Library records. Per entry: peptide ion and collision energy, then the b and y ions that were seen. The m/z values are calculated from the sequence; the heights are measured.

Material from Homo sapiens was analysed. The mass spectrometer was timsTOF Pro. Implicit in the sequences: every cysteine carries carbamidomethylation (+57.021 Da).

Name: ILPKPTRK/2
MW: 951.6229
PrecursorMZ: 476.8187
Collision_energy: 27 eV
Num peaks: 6
227.175 82 b2
404.262 81 y3
501.314 999 y4
629.409 141 y5
726.462 682 y6
839.546 90 y7

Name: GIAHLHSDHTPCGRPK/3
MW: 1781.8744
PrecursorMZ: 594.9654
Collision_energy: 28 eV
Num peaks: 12
357.689 337 y6 2+
492.293 217 b5
535.262 277 b10 2+
583.789 999 b11 2+
629.352 120 b6
646.302 169 y11 2+
702.844 331 y12 2+
714.372 470 y6
716.384 66 b7
806.892 337 y14 2+
815.419 169 y7
831.411 132 b8

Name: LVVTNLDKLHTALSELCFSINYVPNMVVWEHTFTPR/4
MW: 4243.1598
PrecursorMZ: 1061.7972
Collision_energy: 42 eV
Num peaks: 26
520.288 732 y4
567.338 465 b10 2+
621.336 476 y5
653.380 999 b12 2+
758.394 372 y6
807.398 953 y13 2+
817.959 116 b15 2+
874.501 790 b16 2+
887.437 523 y7
938.464 523 y15 2+
995.486 267 y16 2+
996.609 116 b9
1028.051 163 b18 2+
1052.028 581 y17 2+
1095.544 743 y18 2+
1128.109 488 b20 2+
1133.668 813 b10
1169.078 383 y19 2+
1172.585 209 y9
1234.715 128 b11
1249.093 244 y20 2+
1266.662 534 b22 2+
1305.635 302 y21 2+
1316.196 639 b23 2+
1421.744 290 b25 2+
1634.911 105 b15

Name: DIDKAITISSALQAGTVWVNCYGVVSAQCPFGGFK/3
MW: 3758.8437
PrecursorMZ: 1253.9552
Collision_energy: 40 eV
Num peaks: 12
652.345 524 y6
812.376 974 y7
842.959 999 b17 2+
940.435 699 y8
1011.472 450 y9
1038.477 849 y18 2+
1098.504 649 y10
1282.147 849 b24 2+
1296.641 649 y12
1356.737 599 b13
1427.774 450 b14
1552.752 999 y29 2+